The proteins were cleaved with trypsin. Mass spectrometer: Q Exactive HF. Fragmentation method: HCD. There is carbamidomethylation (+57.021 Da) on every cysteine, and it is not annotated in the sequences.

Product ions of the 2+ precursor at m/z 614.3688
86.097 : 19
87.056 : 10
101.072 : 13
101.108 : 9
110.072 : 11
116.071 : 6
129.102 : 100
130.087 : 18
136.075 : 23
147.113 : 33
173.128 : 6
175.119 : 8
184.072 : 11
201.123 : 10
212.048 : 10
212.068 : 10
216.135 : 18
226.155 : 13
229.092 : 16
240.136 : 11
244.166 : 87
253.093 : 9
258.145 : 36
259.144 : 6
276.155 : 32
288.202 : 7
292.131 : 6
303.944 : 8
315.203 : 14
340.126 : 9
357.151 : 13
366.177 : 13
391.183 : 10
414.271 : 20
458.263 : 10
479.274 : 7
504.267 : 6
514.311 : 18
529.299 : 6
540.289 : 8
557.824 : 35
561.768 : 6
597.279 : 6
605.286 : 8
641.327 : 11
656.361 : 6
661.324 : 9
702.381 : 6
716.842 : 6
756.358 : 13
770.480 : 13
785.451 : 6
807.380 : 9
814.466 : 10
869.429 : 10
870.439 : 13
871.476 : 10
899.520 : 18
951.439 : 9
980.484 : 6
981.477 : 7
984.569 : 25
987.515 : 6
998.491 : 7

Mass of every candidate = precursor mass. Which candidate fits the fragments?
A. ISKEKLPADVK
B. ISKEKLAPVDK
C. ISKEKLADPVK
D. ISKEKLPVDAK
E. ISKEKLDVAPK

E; ISKEKLDVAPK. Matching the b and y ions to the spectrum gives 8 for A, 8 for B, 8 for C, 8 for D and 13 for E.

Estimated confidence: near certain, 99%
Fragment ions: immonium L/I (86.10), immonium K (101.11), y1-18 (129.10), y1-17 (130.09), y1 (147.11), a2 (173.13), b2 (201.12), y2-18 (226.16), y2 (244.17), y3 (315.20), y4 (414.27), b4 (458.26), y9^2 (514.31), y5 (529.30), y10^2 (557.82), y7 (770.48), b7 (814.47), y8 (899.52), b9 (984.57)
Probably mixed in: NNQIDHIDEK (2+, m/z 613.29): b2 (229.09), y2 (276.16), b3 (357.15), y3 (391.18), y4 (504.27), y5 (641.33), y6 (756.36)